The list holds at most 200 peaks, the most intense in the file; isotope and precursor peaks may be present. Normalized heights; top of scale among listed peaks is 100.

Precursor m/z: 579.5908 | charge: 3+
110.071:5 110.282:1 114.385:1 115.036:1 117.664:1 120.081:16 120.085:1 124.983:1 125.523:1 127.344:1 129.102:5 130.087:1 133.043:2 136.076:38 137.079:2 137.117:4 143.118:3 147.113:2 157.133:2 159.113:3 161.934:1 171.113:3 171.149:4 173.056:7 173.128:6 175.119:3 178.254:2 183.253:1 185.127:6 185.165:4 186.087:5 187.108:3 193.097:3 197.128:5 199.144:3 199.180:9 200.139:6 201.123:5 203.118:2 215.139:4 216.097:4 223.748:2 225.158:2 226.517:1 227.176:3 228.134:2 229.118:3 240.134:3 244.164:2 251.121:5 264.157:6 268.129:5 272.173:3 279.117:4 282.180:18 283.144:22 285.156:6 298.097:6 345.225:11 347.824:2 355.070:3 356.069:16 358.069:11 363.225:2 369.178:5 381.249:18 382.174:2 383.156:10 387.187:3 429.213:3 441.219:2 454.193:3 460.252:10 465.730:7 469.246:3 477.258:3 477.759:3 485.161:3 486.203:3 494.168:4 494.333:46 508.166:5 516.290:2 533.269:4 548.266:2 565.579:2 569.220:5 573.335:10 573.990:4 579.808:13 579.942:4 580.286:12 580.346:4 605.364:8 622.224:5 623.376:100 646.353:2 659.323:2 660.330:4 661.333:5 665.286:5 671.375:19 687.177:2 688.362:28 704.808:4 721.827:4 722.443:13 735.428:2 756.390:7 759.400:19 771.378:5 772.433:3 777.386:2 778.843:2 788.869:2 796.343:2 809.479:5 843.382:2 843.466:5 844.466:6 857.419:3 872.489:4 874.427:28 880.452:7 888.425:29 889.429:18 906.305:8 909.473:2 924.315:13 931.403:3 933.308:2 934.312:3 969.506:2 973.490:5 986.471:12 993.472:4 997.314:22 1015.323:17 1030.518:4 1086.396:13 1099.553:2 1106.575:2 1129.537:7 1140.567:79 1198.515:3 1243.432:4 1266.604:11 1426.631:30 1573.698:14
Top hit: YFC[+57.0215]HC[+57.0215]C[+57.0215]SVEIVPR[+10.0083] (high)
Calculated monoisotopic mass: 1735.7508 Da; Error: -0.1 ppm; Matched intensity: 40%; Bonds covered: 12 of 12; From protein: E3 ubiquitin-protein ligase RNF126 (RNF126, Q9BV68); Taxon: Homo sapiens; Neutral mass: 1735.751 Da; Order taken from the database: none
Identified fragments:
- y1, 185.127
- y2, 282.180
- y3, 381.249
- y4, 494.333
- y5, 623.376
- y6, 722.443
- y7, 809.479
- y8, 969.506
- y9, 1129.537
- y10, 1266.604
- y11, 1426.631
- y12, 1573.698
- b7, 1015.323
- b7^2, 508.166
- b9, 1243.432
- b9^2, 622.224
- y5-H2O, 605.364
- y11-H2O^2, 704.808
- y12-NH3^2, 778.843
- b7-H2O, 997.314
- a2, 283.144
- int(SV-CO), 159.113
- int(SV), 187.108
- int(VP), 197.128
- int(VE-CO), 201.123
- int(VE), 229.118
- int(C[+57.0215]H), 298.097
- H immonium, 110.071
- F immonium, 120.081
- C(cam) immonium, 133.043
- Y immonium, 136.076
- Y immonium iso1, 137.079

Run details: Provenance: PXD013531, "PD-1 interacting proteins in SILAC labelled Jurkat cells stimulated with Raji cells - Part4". The sample derives from Homo sapiens. Experimental condition: strain: Jurkat T cells with heavy-labelled Raji B cells; material: PD-1-OST affinity-purified complexes from cell lysate; extract: Strep-Tactin affinity purification. Proteolysis was carried out with trypsin. The peptides were measured on Orbitrap Fusion Lumos. Fragments with a clear isotope pattern were recalculated as singly charged ions.